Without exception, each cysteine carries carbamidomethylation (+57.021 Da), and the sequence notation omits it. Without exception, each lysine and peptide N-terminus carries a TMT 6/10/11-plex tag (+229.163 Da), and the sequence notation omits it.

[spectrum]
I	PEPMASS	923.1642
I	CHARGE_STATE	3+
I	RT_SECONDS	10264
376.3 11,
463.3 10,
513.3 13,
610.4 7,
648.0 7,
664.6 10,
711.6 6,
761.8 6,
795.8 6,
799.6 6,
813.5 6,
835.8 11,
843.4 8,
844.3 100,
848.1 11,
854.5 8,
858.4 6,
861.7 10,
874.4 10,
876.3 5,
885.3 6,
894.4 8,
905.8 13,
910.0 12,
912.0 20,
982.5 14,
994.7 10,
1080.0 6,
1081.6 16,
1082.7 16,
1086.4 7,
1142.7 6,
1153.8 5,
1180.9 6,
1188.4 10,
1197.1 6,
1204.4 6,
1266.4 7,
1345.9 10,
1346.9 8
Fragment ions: y1 +K (376.3) | y2 +S (463.3) | y5 +DEF (854.5) | y6 +Q (982.5) | y7 +V (1081.6) | y9++ +NV (648.0) | y13++ (876.3) | b3 +AVL (513.3) | b13++ (844.3) | b10-H2O++ (664.6)
Proposed sequence: AVLPFMQDTIQNVVQDEFSK (very strong, 99%)
Elemental formula: C119[13C]8H201N27[15N]2O37S
Matched intensity: 43%
Species: Paratrimastix pyriformis
Order not shown by the fragments: A1-L3, P4-Q7, D8-Q11, N12-V13, D16-F18

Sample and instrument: The specimen is from Paratrimastix pyriformis. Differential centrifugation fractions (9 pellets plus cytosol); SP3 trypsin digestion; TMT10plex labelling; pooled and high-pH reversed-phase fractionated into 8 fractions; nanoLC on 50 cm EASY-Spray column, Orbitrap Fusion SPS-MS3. Recorded for this sample: material: cells; tmt channels: differential centrifugation subcellular fractions (LOPIT). Proteolytic enzyme: trypsin. Mass spectrometer Orbitrap Fusion, fragmentation CID. Fragments were measured at unit resolution, so match them within 0.5 m/z.